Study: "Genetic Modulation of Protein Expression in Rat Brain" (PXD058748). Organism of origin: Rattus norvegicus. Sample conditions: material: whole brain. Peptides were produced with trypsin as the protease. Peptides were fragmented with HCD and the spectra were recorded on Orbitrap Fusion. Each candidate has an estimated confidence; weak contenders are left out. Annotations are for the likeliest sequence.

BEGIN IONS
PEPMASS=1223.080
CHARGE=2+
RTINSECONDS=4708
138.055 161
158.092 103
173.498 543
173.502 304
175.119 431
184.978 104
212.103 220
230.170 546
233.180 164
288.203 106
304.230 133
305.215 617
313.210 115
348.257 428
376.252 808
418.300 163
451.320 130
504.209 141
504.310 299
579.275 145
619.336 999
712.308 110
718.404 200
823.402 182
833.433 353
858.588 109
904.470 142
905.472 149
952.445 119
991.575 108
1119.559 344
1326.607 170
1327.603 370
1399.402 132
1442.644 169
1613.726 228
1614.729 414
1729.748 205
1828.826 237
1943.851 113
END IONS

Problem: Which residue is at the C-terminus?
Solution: That is arginine (R).

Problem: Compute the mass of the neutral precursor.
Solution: 2444.145 Da = 2 × (m/z − 1.00728).

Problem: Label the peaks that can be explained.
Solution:
175.119 y1
288.203 y2
579.275 y4
823.402 y6
952.445 y7
1326.607 y10
376.252 b1
504.310 b2
619.336 b3
718.404 b4
833.433 b5
904.470 b6
1119.559 b8
158.092 y1-NH3
712.308 y11-NH3^2+
348.257 a1
212.103 internal NP
504.209 internal PNYE
305.215 intact tag
905.472 b6 M+1

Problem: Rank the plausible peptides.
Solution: [+304.2071]-AQDVDATNPNYEIMC[+57.0215]MIR
Chance of being right: 99%

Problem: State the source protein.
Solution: Kinesin-like protein KIF2A (Kif2a, Q9WV63), residues 184 to 201; the same sequence is also encoded elsewhere (other genes: 1).

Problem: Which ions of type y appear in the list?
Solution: y1, y2, y4, y6, y7 and y10.

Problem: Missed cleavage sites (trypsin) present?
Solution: Zero missed sites.